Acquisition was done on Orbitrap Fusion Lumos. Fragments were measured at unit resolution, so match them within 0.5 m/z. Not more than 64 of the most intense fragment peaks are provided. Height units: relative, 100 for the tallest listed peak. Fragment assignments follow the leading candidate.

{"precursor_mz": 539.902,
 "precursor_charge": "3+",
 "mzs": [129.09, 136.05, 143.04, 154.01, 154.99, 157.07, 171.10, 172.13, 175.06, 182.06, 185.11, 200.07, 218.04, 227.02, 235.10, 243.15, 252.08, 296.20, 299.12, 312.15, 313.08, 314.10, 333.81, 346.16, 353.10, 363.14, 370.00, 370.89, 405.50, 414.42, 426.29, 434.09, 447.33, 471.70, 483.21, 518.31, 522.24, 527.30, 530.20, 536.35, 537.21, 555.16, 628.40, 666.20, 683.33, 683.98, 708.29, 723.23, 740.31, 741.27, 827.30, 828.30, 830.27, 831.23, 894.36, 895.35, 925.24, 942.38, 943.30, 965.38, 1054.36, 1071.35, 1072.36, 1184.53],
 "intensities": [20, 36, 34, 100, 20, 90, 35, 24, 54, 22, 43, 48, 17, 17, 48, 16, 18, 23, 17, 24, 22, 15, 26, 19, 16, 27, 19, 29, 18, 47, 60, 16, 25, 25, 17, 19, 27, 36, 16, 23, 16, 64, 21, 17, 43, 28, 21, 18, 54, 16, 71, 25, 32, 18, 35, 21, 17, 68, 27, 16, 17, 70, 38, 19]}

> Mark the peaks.
y1 +R 175.06, y2 +H 312.15, y3 +N 426.29, y4 +E 555.16, y5 +Q 683.33, y6 +G 740.31, y6²⁺ 370.89, y7 +S 827.30, y7²⁺ 414.42, y8 +D 942.38, y8²⁺ 471.70, y9 +E 1071.35, y9²⁺ 536.35, y10 +I 1184.53, y11²⁺ +A 628.40, b2 +SM[Oxidation] 235.10, b3 +Q 363.14, b4 +A 434.09, y1-H2O 157.07, y9-NH3 1054.36, b3-NH3 346.16, b5-NH3 530.20, y6 iso1 741.27, y7 iso1 828.30, y8 iso1 943.30, y9 iso1 1072.36

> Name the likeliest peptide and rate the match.
SM[Oxidation]QAIEDSGQENHR
Reliability: 99%
Could also be: -

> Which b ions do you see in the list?
b2, b3 and b4.